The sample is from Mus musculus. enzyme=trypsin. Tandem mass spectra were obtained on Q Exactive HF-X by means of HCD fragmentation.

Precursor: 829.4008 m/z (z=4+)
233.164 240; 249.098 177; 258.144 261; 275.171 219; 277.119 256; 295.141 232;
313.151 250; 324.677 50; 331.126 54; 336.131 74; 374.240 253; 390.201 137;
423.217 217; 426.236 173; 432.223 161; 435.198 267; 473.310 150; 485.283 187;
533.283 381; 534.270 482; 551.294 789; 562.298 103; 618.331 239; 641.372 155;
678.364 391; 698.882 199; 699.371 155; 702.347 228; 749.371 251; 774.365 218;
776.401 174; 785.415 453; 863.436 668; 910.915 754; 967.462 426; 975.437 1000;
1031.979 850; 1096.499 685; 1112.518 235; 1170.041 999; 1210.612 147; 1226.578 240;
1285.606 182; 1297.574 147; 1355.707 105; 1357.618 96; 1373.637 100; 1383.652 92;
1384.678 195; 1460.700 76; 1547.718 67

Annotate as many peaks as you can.
249.098 is b2-NH3 | 277.119 is FE internal | 295.141 is PSQ-H2O internal | 313.151 is PSQ internal | 324.677 is b6++ | 336.131 is b3-NH3 | 390.201 is IFE internal | 423.217 is b8-H2O++ | 426.236 is PSQI internal | 432.223 is b8++ | 435.198 is b4-NH3 | 533.283 is b5-H2O | 534.270 is b5-NH3 | 551.294 is b5 | 562.298 is b10++ | 618.331 is y5 | 702.347 is PSQIFE internal | 749.371 is y6 | 774.365 is y13++ | 863.436 is b8 | 910.915 is y16++ | 975.437 is y17++ | 1031.979 is y18++ | 1096.499 is y19++ | 1170.041 is y20++ | 1210.612 is y10 | 1226.578 is y21++ | 1383.652 is b25-H2O++ | 1460.700 is y12 | 1547.718 is y13

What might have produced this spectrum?
1. QHSVVPSQIFELEDGTSSYKDFAMSKNNR (0.99)

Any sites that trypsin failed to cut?
The number of missed sites is 2: after K20 and K26.